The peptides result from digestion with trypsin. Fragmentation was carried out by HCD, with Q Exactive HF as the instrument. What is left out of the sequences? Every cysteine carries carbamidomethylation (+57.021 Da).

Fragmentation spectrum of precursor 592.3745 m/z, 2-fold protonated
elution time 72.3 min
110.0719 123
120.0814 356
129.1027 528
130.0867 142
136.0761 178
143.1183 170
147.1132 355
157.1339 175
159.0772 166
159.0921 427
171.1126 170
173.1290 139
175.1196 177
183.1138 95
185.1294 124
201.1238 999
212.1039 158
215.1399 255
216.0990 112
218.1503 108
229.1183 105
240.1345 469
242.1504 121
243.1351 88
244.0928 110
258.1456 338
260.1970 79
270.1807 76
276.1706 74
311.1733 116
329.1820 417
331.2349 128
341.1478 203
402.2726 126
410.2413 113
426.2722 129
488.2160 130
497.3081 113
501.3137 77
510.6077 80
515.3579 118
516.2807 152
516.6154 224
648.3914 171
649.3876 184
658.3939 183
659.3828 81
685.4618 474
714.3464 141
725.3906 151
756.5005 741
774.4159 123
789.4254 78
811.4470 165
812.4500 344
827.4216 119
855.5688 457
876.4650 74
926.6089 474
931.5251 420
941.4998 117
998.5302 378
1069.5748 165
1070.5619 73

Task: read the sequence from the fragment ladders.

A precursor at m/z 592.3745 with charge 2+ means a neutral mass of 1182.734 Da.

y series, read from the C-terminus, beginning at water plus a proton (19.018):
y1 147.1132: +128.0954 = K
y2 260.1970: +113.0838 = L/I
y3 331.2349: +71.0379 = A
y4 402.2726: +71.0377 = A
y5 515.3579: +113.0853 = L/I
y7 685.4618: +170.1039 = tentatively A + V, or G + L/I, order unknown
y8 756.5005: +71.0387 = A
y9 855.5688: +99.0683 = V
y10 926.6089: +71.0401 = A
Delta mass, final y ion to intact peptide (MH+): 257.13 = tentatively A + W, or E + K, or R + T, order unknown

b ions: N-terminus first, starting mass one proton (1.007):
b2 159.0772: +158.0699 = tentatively A + S, or G + T, order unknown
b3 258.1456: +99.0684 = V
b4 329.1820: +71.0364 = A

Putting the steps together: <gap 158.0699>VAVA<gap 170.1039>LAALK. This is not a full sequence. Any L could be I.

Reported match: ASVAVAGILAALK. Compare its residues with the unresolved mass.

- AS: calculated 158.069, observed 158.0699
- GI: calculated 170.106, observed 170.1039
Calculated mass 1182.734 Da; observed 1182.734 Da.

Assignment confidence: 0.99
Peak assignments: y1 +K = 147.1132 | y2 +L = 260.1970 | y3 +A = 331.2349 | y4 +A = 402.2726 | y5 +L = 515.3579 | y7 +GI = 685.4618 | y8 +A = 756.5005 | y9 +V = 855.5688 | y10 +A = 926.6089 | b2 +AS = 159.0772 | b3 +V = 258.1456 | b4 +A = 329.1820 | y1-H2O = 129.1027 | y1-NH3 = 130.0867 | b3-H2O = 240.1345 | b4-H2O = 311.1733 | b5-H2O = 410.2413 | internal AVA = 242.1504 | internal VAV = 270.1807